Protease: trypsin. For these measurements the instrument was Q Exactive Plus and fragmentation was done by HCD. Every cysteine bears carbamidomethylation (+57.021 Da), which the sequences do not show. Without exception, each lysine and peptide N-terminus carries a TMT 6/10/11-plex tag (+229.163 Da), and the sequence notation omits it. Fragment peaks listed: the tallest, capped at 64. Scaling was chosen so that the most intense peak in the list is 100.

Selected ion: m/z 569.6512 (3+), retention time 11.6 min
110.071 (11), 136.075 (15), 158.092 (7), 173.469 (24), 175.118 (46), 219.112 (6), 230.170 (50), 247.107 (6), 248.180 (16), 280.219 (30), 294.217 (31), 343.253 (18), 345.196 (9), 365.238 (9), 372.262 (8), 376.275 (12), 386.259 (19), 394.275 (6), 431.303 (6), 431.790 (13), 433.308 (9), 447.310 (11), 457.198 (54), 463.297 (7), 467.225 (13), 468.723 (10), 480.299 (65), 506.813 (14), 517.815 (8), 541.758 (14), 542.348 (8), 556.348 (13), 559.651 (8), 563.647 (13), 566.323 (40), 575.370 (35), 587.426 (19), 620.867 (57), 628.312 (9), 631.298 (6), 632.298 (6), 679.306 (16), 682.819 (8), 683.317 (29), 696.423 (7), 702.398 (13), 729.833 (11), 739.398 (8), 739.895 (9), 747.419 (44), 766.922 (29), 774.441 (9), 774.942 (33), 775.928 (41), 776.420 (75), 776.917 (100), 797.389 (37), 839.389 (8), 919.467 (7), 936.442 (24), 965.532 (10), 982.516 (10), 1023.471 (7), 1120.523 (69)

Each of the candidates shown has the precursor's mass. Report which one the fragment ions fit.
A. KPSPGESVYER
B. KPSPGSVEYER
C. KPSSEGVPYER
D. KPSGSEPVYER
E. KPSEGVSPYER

B: KPSPGSVEYER. b and y ions with a match: 14 for A, 16 for B, 12 for C, 12 for D and 12 for E.

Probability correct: 0.99
Fragment matches:
1120.523,y10
620.867,b8 2+
230.170,intact tag
175.118,y1
294.217,b1 2+
766.922,b10 2+
936.442,y8
587.426,b1
386.259,b3 2+
136.075,immonium Y
506.813,b6 2+
467.225,y3
702.398,b9 2+
563.647,p-H2O 3+
556.348,b7 2+
468.723,y8 2+
839.389,y7
463.297,b5 2+
158.092,y1-NH3
1023.471,y9